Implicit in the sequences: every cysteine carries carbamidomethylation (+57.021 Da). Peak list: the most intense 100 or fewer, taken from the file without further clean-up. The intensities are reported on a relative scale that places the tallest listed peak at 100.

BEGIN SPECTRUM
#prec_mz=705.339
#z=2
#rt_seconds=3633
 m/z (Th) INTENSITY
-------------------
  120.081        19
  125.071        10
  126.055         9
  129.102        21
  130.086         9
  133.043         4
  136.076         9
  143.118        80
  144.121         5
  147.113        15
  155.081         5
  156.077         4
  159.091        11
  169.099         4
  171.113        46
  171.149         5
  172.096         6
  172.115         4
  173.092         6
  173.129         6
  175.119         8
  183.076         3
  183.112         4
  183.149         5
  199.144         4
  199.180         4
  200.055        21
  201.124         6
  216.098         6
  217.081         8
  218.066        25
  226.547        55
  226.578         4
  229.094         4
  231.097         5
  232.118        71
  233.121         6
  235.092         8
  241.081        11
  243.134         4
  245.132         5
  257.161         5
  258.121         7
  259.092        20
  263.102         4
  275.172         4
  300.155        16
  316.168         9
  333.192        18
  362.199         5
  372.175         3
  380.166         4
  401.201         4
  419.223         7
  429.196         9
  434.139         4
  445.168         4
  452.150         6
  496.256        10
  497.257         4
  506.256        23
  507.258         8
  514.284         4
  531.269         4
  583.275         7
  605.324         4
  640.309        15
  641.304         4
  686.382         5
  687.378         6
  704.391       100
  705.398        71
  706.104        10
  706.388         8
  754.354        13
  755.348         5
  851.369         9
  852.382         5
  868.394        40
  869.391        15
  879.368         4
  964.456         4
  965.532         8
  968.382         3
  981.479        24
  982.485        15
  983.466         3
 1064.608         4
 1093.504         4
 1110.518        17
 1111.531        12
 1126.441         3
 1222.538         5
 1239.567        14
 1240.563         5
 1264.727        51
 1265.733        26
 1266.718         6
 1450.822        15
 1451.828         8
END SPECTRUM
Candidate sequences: {"GLEEINNGSYWK": "secure"}
Theoretical neutral mass: 1408.6623 Da
Bonds covered: 9 of 11
Organism: Fervidobacterium pennivorans
Order taken from the database: G1-L2, G8-S9
What each peak is: 129.102 (y1-H2O), 130.086 (y1-NH3), 136.076 (immonium Y), 143.118 (a2), 144.121 (a2 iso1), 147.113 (y1), 159.091 (immonium W), 171.113 (b2), 172.115 (b2 iso1), 300.155 (b3), 316.168 (y2-NH3), 333.192 (y2), 372.175 (LEE internal), 401.201 (a4), 429.196 (b4), 496.256 (y3), 497.257 (y3 iso1), 640.309 (y5), 754.354 (y6), 851.369 (y7-NH3), 868.394 (y7), 869.391 (y7 iso1), 964.456 (y8-NH3), 981.479 (y8), 982.485 (y8 iso1), 1093.504 (y9-NH3), 1110.518 (y9), 1111.531 (y9 iso1), 1222.538 (y10-NH3), 1239.567 (y10), 1240.563 (y10 iso1)

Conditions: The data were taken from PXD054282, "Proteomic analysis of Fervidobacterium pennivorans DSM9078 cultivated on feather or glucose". Taxon: Fervidobacterium pennivorans DSM 9078. The sample: strain: DSM 9078; genome: CP003260. The sample was digested using trypsin. Run on Orbitrap Exploris 480.